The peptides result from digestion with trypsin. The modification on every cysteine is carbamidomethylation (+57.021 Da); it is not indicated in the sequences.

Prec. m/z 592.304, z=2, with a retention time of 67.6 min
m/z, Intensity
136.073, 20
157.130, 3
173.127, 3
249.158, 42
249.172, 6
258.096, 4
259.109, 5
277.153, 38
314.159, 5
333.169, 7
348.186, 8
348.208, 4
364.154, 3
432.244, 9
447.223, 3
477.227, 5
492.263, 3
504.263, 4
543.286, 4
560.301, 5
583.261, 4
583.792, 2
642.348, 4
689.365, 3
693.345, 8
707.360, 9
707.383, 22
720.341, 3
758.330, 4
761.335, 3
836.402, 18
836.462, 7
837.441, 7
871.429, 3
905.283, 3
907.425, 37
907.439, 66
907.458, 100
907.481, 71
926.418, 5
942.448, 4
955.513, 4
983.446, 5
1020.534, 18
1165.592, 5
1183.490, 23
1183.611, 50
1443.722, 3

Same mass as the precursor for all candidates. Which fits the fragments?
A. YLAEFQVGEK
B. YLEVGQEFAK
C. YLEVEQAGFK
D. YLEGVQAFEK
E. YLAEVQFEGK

Best fit: A
The counts of b and y ions that match are 9 for A, 3 for B, 3 for C, 3 for D and 7 for E.

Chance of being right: 99%
Marked peaks:
  136.073 immonium Y
  249.158 a_2
  277.153 b_2
  348.186 b_3
  432.244 y_4
  477.227 b_4
  543.286 y_5-NH3
  560.301 y_5
  583.792 prec-NH3^2+
  689.365 y_6-H2O
  707.383 y_6
  836.402 y_7
  907.458 y_8
  1020.534 y_9